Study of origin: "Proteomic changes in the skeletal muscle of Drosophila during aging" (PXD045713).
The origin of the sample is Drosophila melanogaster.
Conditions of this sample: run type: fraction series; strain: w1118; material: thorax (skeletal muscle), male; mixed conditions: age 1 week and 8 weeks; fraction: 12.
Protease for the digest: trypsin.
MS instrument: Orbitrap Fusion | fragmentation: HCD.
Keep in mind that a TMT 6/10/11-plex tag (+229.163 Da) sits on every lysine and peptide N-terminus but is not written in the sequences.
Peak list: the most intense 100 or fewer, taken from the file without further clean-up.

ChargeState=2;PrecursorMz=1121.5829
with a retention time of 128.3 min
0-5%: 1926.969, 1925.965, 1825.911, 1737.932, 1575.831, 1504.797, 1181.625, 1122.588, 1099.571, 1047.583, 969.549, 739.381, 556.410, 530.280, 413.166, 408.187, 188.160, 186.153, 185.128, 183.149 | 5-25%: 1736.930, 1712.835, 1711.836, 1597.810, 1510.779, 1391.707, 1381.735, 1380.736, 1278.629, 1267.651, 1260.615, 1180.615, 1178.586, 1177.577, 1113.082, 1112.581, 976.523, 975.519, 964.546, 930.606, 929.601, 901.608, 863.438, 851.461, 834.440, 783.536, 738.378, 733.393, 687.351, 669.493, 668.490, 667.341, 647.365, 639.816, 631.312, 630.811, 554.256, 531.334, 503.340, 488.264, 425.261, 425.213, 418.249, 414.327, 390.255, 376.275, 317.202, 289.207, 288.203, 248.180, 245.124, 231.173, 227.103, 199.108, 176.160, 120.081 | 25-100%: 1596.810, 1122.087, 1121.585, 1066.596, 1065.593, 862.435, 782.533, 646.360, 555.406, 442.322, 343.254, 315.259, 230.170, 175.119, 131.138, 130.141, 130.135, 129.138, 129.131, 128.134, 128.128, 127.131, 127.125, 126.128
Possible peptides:
  STLDSELSDTLLAIEYSR	0.99
Molecular formula: C94[13C]4H161N22[15N]O36 | Error: -3.0 ppm | Explained intensity: 73% | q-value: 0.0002 | Taxon: Drosophila melanogaster | Observed mass: 2241.151 Da | Residues whose order the peaks leave open: Y16-S17
Marked peaks: 126.128 -> tag reporter, 127.125 -> tag reporter, 127.131 -> tag reporter, 128.128 -> tag reporter, 128.134 -> tag reporter, 129.131 -> tag reporter, 129.138 -> tag reporter, 130.135 -> tag reporter, 130.141 -> tag reporter, 131.138 -> tag reporter, 175.119 -> y1, 185.128 -> int LA, 230.170 -> whole tag, 231.173 -> whole tag M+1, 245.124 -> y2-NH3, 317.202 -> b1, 390.255 -> a2, 408.187 -> y3-NH3, 418.249 -> b2, 425.213 -> y3, 503.340 -> a3, 531.334 -> b3, 554.256 -> y4, 646.360 -> b4, 647.365 -> b4 M+1, 667.341 -> y5, 733.393 -> b5, 738.378 -> y6, 739.381 -> y6 M+1, 834.440 -> y7-NH3, 851.461 -> y7, 862.435 -> b6, 863.438 -> b6 M+1, 964.546 -> y8, 975.519 -> b7, 976.523 -> b7 M+1, 1047.583 -> y9-H2O, 1065.593 -> y9, 1066.596 -> y9 M+1, 1112.581 -> precursor-H2O^2, 1113.082 -> precursor-H2O^2 M+1, 1121.585 -> precursor^2, 1122.087 -> precursor^2 M+1, 1122.588 -> precursor^2 M+2, 1177.577 -> b9, 1178.586 -> b9 M+1, 1180.615 -> y10, 1181.625 -> y10 M+1, 1260.615 -> b10-H2O, 1267.651 -> y11, 1278.629 -> b10, 1380.736 -> y12, 1381.735 -> y12 M+1, 1391.707 -> b11, 1504.797 -> b12, 1575.831 -> b13, 1596.810 -> y14, 1597.810 -> y14 M+1, 1711.836 -> y15, 1712.835 -> y15 M+1, 1925.965 -> y17, 1926.969 -> y17 M+1